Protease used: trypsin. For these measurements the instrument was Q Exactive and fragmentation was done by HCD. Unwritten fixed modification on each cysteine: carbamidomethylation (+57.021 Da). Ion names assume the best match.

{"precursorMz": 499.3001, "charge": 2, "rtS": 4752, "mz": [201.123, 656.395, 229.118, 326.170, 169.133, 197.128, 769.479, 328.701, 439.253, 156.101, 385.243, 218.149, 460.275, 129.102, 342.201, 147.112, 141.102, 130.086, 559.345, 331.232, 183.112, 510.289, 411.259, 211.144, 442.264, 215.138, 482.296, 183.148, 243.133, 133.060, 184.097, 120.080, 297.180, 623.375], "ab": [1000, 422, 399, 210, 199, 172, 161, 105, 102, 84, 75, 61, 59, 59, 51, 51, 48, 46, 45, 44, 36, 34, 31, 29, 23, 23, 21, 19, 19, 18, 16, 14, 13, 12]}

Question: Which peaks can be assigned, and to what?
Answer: 147.112 y1 | 218.149 y2 | 331.232 y3 | 460.275 y4 | 559.345 y5 | 656.395 y6 | 328.701 y6++ | 769.479 y7 | 385.243 y7++ | 229.118 b2 | 342.201 b3 | 439.253 b4 | 129.102 y1-H2O | 130.086 y1-NH3 | 442.264 y4-H2O | 201.123 a2 | 411.259 a4 | 169.133 internal PV-CO | 183.148 internal LP-CO | 197.128 internal PV | 211.144 internal LP | 215.138 internal EL-CO | 243.133 internal EL | 326.170 internal PVE | 510.289 internal PVELA

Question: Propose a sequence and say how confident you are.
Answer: DILPVELAK
Match confidence: 0.99

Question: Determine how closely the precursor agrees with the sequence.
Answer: With a calculated m/z of 499.3001, the error comes to +0.1 ppm.